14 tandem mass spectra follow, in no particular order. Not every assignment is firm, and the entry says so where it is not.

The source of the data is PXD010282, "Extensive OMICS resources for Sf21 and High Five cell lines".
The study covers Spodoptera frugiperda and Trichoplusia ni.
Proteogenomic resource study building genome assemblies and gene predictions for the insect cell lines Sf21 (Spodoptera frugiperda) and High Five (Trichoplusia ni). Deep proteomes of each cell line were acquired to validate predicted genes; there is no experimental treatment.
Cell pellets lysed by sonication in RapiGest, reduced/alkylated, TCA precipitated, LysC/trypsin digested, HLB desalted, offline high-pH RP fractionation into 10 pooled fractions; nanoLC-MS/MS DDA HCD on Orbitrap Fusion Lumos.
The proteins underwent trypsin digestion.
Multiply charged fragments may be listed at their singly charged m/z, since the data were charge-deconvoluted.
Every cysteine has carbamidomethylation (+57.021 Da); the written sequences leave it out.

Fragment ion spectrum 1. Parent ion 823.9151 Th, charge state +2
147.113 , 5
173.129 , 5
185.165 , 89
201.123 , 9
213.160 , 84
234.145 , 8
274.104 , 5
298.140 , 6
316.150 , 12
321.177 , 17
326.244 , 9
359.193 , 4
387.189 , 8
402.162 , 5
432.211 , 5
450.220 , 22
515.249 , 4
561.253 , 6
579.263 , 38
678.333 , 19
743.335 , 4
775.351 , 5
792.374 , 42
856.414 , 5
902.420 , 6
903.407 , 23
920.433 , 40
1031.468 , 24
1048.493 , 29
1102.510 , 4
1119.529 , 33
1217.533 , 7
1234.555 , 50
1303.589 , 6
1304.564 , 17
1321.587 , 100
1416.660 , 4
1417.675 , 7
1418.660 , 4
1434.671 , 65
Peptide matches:
- LVLSDAQQNVEESSK | 0.99
Observed mass: 1645.816 Da
Matched peaks: 147.113 [y1], 173.129 [LS-CO internal], 185.165 [a2], 201.123 [LS internal], 213.160 [b2], 234.145 [y2], 274.104 [SDA internal], 298.140 [LSD-H2O internal], 316.150 [LSD internal], 321.177 [y3], 326.244 [b3], 387.189 [LSDA internal], 402.162 [SDAQ internal], 432.211 [y4-H2O], 450.220 [y4], 561.253 [y5-H2O], 579.263 [y5], 678.333 [y6], 775.351 [y7-NH3], 792.374 [y7], 902.420 [y8-H2O], 903.407 [y8-NH3], 920.433 [y8], 1031.468 [y9-NH3], 1048.493 [y9], 1102.510 [y10-NH3], 1119.529 [y10], 1217.533 [y11-NH3], 1234.555 [y11], 1303.589 [y12-H2O], 1304.564 [y12-NH3], 1321.587 [y12], 1416.660 [y13-H2O], 1417.675 [y13-H2O M+1], 1434.671 [y13]

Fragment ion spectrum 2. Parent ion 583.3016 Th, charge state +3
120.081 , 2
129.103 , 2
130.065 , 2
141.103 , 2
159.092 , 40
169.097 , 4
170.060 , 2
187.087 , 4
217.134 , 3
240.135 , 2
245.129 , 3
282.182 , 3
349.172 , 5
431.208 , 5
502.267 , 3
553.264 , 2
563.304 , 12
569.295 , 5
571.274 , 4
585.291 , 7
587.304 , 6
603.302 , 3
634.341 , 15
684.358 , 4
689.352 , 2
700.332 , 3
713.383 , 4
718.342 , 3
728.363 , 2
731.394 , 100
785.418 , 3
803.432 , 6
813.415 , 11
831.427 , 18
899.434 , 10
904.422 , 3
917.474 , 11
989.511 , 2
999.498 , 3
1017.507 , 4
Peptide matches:
- EKTDLPFWPALTSDK | 0.99
Observed mass: 1746.883 Da
Matched peaks: 120.081 [Imm-F], 129.103 [y1-H2O], 141.103 [PA-CO internal], 159.092 [Imm-W], 169.097 [PA internal], 217.134 [PF-CO internal], 240.135 [b2-H2O], 245.129 [PF internal], 282.182 [PAL internal], 349.172 [y3], 431.208 [PFW internal], 563.304 [y5], 569.295 [b5-H2O], 585.291 [PALTSD internal], 587.304 [b5], 634.341 [y6], 684.358 [b6], 713.383 [y7-H2O], 731.394 [y7], 803.432 [a7], 813.415 [b7-H2O], 831.427 [b7], 917.474 [y8], 989.511 [a8], 999.498 [b8-H2O], 1017.507 [b8]

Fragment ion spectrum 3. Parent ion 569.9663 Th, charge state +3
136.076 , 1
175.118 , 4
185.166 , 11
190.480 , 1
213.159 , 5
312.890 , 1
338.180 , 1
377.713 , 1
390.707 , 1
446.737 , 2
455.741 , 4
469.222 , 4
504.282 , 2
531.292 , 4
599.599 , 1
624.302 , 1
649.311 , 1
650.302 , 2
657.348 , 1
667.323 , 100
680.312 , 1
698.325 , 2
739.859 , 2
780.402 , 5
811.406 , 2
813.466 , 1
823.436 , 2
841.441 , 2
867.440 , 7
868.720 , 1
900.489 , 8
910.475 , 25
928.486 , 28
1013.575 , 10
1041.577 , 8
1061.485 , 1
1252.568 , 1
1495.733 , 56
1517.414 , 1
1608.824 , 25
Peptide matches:
- VLSRPNSSSLPTMYR | 0.99
Observed mass: 1706.877 Da
Matched peaks: 136.076 [Imm-Y], 175.118 [y1], 185.166 [a2], 213.159 [b2], 338.180 [y2], 377.713 [b7(2+)], 390.707 [y6(2+)], 455.741 [b9-H2O(2+)], 469.222 [y3], 649.311 [y5-H2O], 650.302 [y5-NH3], 667.323 [y5], 739.859 [y13-NH3(2+)], 780.402 [y6], 823.436 [b8-H2O], 841.441 [b8], 867.440 [y7], 900.489 [a9], 910.475 [b9-H2O], 928.486 [b9], 1013.575 [a10], 1041.577 [b10], 1495.733 [y13], 1608.824 [y14]

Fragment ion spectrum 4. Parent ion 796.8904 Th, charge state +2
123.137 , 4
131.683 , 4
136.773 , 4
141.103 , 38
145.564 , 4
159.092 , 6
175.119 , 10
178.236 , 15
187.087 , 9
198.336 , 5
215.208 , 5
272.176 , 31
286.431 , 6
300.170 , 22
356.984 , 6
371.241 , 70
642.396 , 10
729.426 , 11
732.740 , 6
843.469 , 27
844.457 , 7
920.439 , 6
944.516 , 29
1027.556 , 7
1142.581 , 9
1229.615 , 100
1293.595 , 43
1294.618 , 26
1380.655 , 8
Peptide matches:
- LWSDM[Oxidation]TNSGTIPVR | 0.99
Observed mass: 1591.766 Da
Matched peaks: 159.092 [Imm-W], 175.119 [y1], 272.176 [a2], 300.170 [b2], 371.241 [y3], 642.396 [y6], 729.426 [y7], 843.469 [y8], 944.516 [y9], 1027.556 [y10-CH4SO], 1142.581 [y11-CH4SO], 1229.615 [y12-CH4SO], 1293.595 [y12]

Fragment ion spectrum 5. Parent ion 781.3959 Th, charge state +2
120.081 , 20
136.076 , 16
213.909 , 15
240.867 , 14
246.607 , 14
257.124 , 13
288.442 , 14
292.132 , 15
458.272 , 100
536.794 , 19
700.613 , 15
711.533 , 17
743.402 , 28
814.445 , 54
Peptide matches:
- YDENLLAGLDPSVR | 0.60
Observed mass: 1560.777 Da
Matched peaks: 136.076 [Imm-Y], 458.272 [y4], 743.402 [y7], 814.445 [y8]

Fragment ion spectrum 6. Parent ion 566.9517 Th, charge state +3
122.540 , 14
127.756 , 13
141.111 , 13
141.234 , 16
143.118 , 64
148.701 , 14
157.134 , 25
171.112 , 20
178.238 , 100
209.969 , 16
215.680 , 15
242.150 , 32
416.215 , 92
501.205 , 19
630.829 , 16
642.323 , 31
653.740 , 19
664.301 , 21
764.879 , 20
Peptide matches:
- GLAIQGDKGDRGDPGDK | 0.60
Observed mass: 1697.833 Da
Matched peaks: 143.118 [a2], 171.112 [b2], 242.150 [b3], 416.215 [y4], 642.323 [b13(2+)], 664.301 [y13-NH3(2+)], 764.879 [y15(2+)]

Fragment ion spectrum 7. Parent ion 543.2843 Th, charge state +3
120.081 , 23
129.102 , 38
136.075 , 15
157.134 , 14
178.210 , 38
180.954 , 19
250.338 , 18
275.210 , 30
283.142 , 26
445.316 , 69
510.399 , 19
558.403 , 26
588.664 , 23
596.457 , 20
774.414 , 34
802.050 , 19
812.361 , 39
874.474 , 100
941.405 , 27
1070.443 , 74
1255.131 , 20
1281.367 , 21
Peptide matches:
- FYRETDEELAVKK | 0.90
Observed mass: 1626.831 Da
Matched peaks: 120.081 [Imm-F], 129.102 [y1-H2O], 136.075 [Imm-Y], 275.210 [y2], 283.142 [a2], 445.316 [y4], 558.403 [y5], 812.361 [b6], 941.405 [b7], 1070.443 [b8]

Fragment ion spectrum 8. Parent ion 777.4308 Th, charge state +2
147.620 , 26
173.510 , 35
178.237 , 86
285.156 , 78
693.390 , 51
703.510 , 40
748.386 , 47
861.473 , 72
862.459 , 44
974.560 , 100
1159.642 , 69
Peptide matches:
- [Gln->pyro-Glu]-QALVGQIIDQLTSGK | 0.90
Observed mass: 1552.847 Da
Matched peaks: 285.156 [VGQ internal], 693.390 [b7], 748.386 [y7], 861.473 [y8], 974.560 [y9], 1159.642 [y11]

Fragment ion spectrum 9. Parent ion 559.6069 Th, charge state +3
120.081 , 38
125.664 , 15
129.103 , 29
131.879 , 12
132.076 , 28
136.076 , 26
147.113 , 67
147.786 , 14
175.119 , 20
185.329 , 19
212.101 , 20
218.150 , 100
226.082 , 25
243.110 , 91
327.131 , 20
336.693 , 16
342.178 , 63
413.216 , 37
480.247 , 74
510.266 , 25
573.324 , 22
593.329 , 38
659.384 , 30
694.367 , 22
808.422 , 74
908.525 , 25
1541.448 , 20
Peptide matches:
- NQVAMNPNNTIFDAK | 0.99
Observed mass: 1675.799 Da
Matched peaks: 120.081 [Imm-F], 129.103 [y1-H2O], 147.113 [y1], 218.150 [y2], 226.082 [b2-NH3], 243.110 [b2], 342.178 [b3], 413.216 [b4], 480.247 [y4], 510.266 [y9(2+)], 593.329 [y5], 808.422 [y7]

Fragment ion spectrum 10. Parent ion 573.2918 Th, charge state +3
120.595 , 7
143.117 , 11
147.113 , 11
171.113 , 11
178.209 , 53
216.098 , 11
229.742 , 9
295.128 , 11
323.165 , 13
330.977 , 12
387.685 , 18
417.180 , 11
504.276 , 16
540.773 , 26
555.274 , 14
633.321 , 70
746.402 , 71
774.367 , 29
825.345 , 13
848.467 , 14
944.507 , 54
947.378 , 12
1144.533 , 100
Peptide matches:
- GLHNHSQPTIEISER | 0.90
Observed mass: 1716.854 Da
Matched peaks: 143.117 [a2], 171.113 [b2], 216.098 [SQ internal], 387.685 [b7(2+)], 504.276 [y4], 633.321 [y5], 746.402 [y6], 774.367 [b7], 944.507 [y8]

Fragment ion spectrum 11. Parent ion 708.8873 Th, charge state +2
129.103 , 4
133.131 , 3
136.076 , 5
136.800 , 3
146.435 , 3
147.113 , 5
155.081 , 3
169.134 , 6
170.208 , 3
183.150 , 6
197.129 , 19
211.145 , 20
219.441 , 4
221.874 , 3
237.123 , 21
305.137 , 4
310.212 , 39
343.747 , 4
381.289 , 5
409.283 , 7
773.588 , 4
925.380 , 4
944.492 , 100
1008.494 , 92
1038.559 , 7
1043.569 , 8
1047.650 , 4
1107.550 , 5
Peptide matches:
- VPIVPM[Oxidation]FTQNVR | 0.90
Observed mass: 1415.760 Da
Matched peaks: 169.134 [a2], 183.150 [PI-CO internal], 197.129 [b2], 211.145 [PI internal], 310.212 [b3], 381.289 [a4], 409.283 [b4], 944.492 [y8-CH4SO], 1008.494 [y8], 1043.569 [y9-CH4SO]

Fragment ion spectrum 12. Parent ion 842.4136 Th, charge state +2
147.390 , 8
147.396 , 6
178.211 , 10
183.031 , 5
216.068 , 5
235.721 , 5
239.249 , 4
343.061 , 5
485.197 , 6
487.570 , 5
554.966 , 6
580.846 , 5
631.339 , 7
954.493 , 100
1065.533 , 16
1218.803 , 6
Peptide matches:
- DSAQTVQPPENELQK | 0.60
Observed mass: 1682.813 Da
Matched peaks: 485.197 [b5-H2O], 631.339 [y5], 954.493 [y8], 1065.533 [y9-NH3]

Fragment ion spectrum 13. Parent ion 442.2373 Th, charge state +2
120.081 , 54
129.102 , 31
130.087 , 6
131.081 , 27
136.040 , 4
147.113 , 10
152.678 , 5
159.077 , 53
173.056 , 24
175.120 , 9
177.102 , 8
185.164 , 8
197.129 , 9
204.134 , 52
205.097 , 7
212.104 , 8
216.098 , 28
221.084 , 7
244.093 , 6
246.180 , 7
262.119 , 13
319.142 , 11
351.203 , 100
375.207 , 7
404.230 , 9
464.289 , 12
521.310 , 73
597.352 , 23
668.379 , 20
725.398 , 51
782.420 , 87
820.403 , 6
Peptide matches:
- TGGFGLFGK | 0.99
Observed mass: 882.460 Da
Matched peaks: 120.081 [Imm-F], 129.102 [y1-H2O], 130.087 [y1-NH3], 131.081 [a2], 147.113 [y1], 159.077 [b2], 177.102 [GF-CO internal], 204.134 [y2], 205.097 [GF internal], 216.098 [b3], 262.119 [GGF internal], 319.142 [GGFG internal], 351.203 [y3], 464.289 [y4], 521.310 [y5], 668.379 [y6], 725.398 [y7], 782.420 [y8]

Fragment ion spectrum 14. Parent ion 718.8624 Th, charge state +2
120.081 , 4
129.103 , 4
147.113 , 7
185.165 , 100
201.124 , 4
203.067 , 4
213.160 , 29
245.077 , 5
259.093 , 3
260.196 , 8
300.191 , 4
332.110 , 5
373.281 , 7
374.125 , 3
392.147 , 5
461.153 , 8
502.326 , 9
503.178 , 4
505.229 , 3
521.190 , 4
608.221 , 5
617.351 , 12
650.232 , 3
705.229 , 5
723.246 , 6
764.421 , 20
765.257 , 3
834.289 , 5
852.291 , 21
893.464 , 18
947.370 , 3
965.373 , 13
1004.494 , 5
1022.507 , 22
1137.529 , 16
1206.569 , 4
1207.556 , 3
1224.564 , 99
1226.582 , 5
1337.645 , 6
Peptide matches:
- VISDEEFDEILK | 0.99
Observed mass: 1435.710 Da
Matched peaks: 120.081 [Imm-F], 129.103 [y1-H2O], 147.113 [y1], 185.165 [a2], 201.124 [IS internal], 203.067 [SD internal], 213.160 [b2], 245.077 [DE internal], 259.093 [EE internal], 260.196 [y2], 300.191 [b3], 332.110 [SDE internal], 373.281 [y3], 392.147 [EFD internal], 461.153 [SDEE internal], 502.326 [y4], 505.229 [FDEI internal], 521.190 [DEEF internal], 617.351 [y5], 764.421 [y6], 893.464 [y7], 1004.494 [y8-H2O], 1022.507 [y8], 1137.529 [y9], 1224.564 [y10], 1337.645 [y11]